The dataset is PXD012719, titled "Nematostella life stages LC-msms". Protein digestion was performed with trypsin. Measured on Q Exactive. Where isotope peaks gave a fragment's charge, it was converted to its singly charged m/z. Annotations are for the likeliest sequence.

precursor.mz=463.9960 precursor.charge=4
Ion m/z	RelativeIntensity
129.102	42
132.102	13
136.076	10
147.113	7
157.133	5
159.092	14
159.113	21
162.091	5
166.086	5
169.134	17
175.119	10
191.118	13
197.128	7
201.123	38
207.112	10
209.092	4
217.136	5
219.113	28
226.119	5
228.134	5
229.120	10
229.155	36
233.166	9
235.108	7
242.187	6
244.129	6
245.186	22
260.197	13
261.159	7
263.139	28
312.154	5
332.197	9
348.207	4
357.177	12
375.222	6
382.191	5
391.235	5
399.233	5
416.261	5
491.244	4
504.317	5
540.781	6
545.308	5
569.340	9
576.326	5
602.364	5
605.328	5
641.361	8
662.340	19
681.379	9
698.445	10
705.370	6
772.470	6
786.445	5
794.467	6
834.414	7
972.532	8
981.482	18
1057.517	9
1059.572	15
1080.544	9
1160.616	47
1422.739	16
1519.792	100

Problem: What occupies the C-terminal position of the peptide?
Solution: Arginine, i.e. R.

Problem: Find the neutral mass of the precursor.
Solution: Subtract 1.00728 from the m/z and multiply the result by 4: 1851.955 Da.

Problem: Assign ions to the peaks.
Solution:
- y1 +R, 175.12
- y4 +LC(cam)K, 576.33
- y5 +E, 705.37
- y6 +E, 834.41
- y7 +F, 981.48
- y7 2+, 491.24
- y8 +V, 1080.54
- y8 2+, 540.78
- y10 2+ +DK, 662.34
- y11 +V, 1422.74
- y12 +P, 1519.79
- b2 +FS, 235.11
- a2, 207.11
- internal PVD, 312.15

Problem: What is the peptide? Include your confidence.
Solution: FSVPVDKVFEELC(cam)KR
Probability correct: 99%
Lower-ranked matches: none in contention

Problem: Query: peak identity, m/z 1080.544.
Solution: m/z 1080.544 represents y8, namely the last 8 residues (VFEELCKR), charge 1+.

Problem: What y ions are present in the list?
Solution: y1, y4, y5, y6, y7, y8, y10, y11 and y12.

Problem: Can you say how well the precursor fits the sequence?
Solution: The m/z should be 463.9961 in theory, so the error is -0.2 ppm.